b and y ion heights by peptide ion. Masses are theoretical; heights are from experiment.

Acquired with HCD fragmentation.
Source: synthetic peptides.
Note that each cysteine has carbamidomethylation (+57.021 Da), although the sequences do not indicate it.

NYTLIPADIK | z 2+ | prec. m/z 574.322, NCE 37
147.1128 10 y1
260.1969 27 y2
272.1605 1 y5^2
278.1135 21 b2
375.2238 10 y3
379.1612 7 b3
446.2609 5 y4
543.3137 100 y5
656.3978 17 y6
769.4818 8 y7
870.5295 12 y8

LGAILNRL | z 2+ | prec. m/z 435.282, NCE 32
132.1019 9 y1
171.1128 50 b2
242.1499 32 b3
288.2030 3 y2
355.2340 4 b4
402.2459 35 y3
515.3300 94 y4
628.4141 38 y5
699.4512 36 y6
738.4621 1 b7
756.4727 100 y7

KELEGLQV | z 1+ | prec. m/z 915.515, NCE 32
246.1448 28 y2
258.1448 22 b2
359.2289 3 y3
371.2289 37 b3
500.2715 44 b4
545.2930 7 y5
557.2930 31 b5
658.3770 13 y6
670.3770 100 b6
798.4356 60 b7

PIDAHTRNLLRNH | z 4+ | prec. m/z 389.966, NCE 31
156.0768 66 y1
211.1441 11 b2
267.6372 2 b5^2
270.1197 6 y2
326.1711 10 b3
326.6981 3 y5^2
341.8651 13 y8^3
377.8805 5 b10^3
387.5514 34 y9^3
396.2116 2 b7^2
411.2304 34 y10^3
426.2208 13 y3
449.5727 59 y11^3
461.7701 11 y7^2
467.9285 4 b12^3
487.2674 32 y12^3
512.2939 75 y8^2
539.3049 26 y4
566.3171 9 b10^2
580.8234 34 y9^2
616.3420 47 y10^2
673.8555 100 y11^2
766.4318 6 y6

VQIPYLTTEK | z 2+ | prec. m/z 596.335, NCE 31
147.1128 1 y1
228.1343 100 b2
341.2183 9 b3
377.2031 5 y3
426.2291 10 y7^2
478.2508 10 y4
482.7711 2 y8^2
591.3348 7 y5
754.3981 5 y6
851.4509 94 y7
964.5350 33 y8